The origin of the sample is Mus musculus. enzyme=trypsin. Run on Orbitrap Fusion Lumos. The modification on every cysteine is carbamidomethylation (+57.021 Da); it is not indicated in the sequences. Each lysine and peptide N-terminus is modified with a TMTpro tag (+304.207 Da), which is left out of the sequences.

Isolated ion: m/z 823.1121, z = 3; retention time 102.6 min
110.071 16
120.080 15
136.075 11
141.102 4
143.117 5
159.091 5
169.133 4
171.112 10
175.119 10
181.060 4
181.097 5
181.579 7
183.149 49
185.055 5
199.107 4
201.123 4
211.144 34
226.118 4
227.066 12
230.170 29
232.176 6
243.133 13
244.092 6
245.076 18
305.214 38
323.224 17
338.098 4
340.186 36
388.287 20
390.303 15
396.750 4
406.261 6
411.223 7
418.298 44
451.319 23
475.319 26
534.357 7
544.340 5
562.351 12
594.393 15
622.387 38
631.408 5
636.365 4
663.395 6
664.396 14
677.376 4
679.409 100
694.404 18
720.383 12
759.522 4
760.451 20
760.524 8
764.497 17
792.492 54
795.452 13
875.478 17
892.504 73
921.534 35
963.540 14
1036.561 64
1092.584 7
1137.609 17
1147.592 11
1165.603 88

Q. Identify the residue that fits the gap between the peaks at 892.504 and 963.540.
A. Taking the difference yields 71.036, in agreement with alanine (A), residue mass 71.037.

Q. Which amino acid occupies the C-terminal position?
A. Asparagine, symbol N.

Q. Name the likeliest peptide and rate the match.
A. LGFGLEDEPLEAPTKEN (firm)

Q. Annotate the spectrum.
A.
immonium F 120.080
GL-CO internal 143.117
GL internal 171.112
PT-H2O internal 181.097
PL-CO internal 183.149
PT internal 199.107
PL internal 211.144
LE internal 243.133
y2-H2O 244.092
y2-NH3 245.076
tag ion 305.214
EPL internal 340.186
a1 390.303
PLEA internal 411.223
b1 418.298
b2 475.319
TK internal 534.357
KE-H2O internal 544.340
KE internal 562.351
a3 594.393
b3 622.387
PTK internal 631.408
TKE internal 663.395
y3-NH3 677.376
b4 679.409
y3 694.404
PTKE internal 760.451
a5 764.497
b5 792.492
y4 795.452
y5-NH3 875.478
y5 892.504
b6 921.534
y6 963.540
b7 1036.561
y7 1092.584
a8 1137.609
b8-H2O 1147.592
b8 1165.603

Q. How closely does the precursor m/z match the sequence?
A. From the calculated m/z, 823.1119, an error of +0.2 ppm follows.